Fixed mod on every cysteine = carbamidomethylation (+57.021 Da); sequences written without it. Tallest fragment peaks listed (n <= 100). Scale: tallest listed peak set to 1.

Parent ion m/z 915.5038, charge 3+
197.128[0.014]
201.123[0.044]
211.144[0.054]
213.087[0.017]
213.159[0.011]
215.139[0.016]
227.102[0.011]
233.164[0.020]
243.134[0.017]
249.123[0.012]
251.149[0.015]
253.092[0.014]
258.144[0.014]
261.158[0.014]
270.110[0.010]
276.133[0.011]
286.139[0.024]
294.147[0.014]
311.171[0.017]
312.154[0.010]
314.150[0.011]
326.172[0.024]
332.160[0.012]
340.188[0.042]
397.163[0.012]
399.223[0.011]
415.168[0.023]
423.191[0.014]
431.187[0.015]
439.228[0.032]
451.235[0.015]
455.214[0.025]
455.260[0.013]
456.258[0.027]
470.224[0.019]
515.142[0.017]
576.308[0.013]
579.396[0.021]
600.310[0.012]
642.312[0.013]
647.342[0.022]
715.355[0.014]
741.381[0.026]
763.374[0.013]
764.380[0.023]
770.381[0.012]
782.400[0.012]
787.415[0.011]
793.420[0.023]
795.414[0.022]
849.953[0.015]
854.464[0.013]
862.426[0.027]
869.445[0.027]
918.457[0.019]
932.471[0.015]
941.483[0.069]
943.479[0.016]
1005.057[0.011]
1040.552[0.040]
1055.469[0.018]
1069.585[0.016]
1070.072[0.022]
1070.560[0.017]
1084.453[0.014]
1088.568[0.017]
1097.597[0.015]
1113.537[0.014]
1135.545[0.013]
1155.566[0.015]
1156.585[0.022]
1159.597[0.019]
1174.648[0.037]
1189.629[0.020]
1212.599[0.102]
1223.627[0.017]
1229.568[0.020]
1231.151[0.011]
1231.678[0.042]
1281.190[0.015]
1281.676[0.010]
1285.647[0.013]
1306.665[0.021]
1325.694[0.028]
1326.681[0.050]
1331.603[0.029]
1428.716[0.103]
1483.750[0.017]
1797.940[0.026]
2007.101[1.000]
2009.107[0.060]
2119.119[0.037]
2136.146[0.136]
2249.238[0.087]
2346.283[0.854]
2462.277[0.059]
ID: IAVDPLEPLVLRPPVGSEVYGSPPSR, probability 90%
Modifications: none; Precursor error: -0.5 ppm; Share of listed intensity explained: 64%
Peak identities:
  197.128 internal PV
  211.144 internal PL
  213.087 internal DP
  213.159 internal LV
  215.139 internal LE-CO
  227.102 internal EP
  243.134 internal LE
  286.139 internal AVD
  312.154 internal VDP
  326.172 internal DPL
  340.188 internal PLE
  399.223 b4
  439.228 y4-NH3
  455.214 internal DPLE
  456.258 y4
  470.224 internal PVGSE
  579.396 internal PLVLR
  600.310 y6
  763.374 y7
  1135.545 y11
  1231.151 y23++
  1428.716 y14
  2007.101 y19
  2119.119 y20-NH3
  2136.146 y20
  2249.238 y21
  2346.283 y22

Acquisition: The sample analysed here came from Schistosoma mansoni. Recorded for this sample: material: male posterior third (back end); time: adult, 45 days after mouse infection; sex: male. Digestion: trypsin.